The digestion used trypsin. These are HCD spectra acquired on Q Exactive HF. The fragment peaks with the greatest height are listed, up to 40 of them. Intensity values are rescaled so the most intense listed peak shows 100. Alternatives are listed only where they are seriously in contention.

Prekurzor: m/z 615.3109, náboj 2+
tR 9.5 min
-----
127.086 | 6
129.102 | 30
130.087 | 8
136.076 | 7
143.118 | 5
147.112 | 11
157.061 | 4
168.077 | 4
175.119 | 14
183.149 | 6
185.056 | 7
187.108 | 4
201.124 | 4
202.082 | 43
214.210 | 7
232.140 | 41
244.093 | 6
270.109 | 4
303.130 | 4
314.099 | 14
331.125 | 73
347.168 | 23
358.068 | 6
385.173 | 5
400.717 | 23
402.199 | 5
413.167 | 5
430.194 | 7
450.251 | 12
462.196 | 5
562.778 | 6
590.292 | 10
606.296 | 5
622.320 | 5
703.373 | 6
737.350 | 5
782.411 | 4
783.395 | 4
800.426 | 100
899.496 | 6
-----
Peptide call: SNEVPIKDN[Deamidated]GR 0.99
PTMs: deamidation on N9; Chemical formula: C50H84N16O20; Theoretical neutral mass: 1228.6048 Da; Mass error: +2.0 ppm; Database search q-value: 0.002; Precursor neutral mass: 1228.607 Da; Order not fixed by the main ion series: S1-N2
Fragment ions: {"y1": 175.119, "b2-NH3": 185.056, "b2": 202.082, "y2": 232.140, "int NE": 244.093, "a3": 303.130, "b3-NH3": 314.099, "b3": 331.125, "y3": 347.168, "y7 2+": 400.717, "a4": 402.199, "b4-NH3": 413.167, "b4": 430.194, "y8 2+": 450.251, "y4": 462.196, "y5": 590.292, "b6-H2O": 622.320, "y6": 703.373, "y7-H2O": 782.411, "y7-NH3": 783.395, "y7": 800.426, "y8": 899.496}